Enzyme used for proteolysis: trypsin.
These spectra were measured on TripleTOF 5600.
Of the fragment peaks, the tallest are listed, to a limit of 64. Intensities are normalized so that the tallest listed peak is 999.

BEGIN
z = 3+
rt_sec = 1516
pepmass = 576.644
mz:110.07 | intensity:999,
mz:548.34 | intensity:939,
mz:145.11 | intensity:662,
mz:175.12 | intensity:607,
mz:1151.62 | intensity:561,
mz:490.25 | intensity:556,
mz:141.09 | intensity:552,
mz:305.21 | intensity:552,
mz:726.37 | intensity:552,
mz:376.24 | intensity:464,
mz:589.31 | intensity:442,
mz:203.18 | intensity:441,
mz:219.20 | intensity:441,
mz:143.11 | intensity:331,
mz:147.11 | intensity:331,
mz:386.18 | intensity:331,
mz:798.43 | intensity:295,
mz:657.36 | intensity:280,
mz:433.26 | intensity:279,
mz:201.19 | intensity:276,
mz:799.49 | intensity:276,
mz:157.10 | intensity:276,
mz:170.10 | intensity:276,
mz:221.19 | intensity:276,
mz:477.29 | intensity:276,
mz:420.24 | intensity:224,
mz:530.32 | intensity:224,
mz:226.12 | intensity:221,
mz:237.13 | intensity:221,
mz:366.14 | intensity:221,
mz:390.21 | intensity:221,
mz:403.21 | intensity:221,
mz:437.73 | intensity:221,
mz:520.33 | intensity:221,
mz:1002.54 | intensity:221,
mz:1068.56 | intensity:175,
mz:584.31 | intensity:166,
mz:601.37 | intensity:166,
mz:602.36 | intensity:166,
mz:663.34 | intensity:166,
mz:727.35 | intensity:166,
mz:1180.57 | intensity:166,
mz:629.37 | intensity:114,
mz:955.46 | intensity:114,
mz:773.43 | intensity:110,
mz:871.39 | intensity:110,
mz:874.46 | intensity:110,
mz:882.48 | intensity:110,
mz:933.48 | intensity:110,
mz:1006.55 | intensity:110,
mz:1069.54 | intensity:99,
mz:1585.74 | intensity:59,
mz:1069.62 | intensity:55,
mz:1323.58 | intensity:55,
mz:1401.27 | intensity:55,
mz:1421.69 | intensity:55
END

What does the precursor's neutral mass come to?
Taking the proton mass 1.00728 off the m/z and then multiplying by 3 gives 1726.910 Da.

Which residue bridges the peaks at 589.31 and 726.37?
The interval measures 137.06 and matches histidine (H), residue mass 137.06.

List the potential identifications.
(+304.21)-ATAPQTQHVSPMR - 0.99

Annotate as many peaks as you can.
ion	m/z
imm. H	110.07
y1	175.12
b1	376.24
y3-NH3	386.18
y3	403.21
y4	490.25
a3	520.33
b3-H2O	530.32
b3	548.34
y5	589.31
y6	726.37
b5	773.43
y8	955.46
b7	1002.54
y10	1180.57

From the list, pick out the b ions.
b1, b3, b5 and b7.

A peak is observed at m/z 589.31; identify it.
The identity of the m/z 589.31 peak is y5: the last 5 residues (VSPMR), charge 1+.

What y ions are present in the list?
y1, y3, y4, y5, y6, y8 and y10.

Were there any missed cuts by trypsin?
None.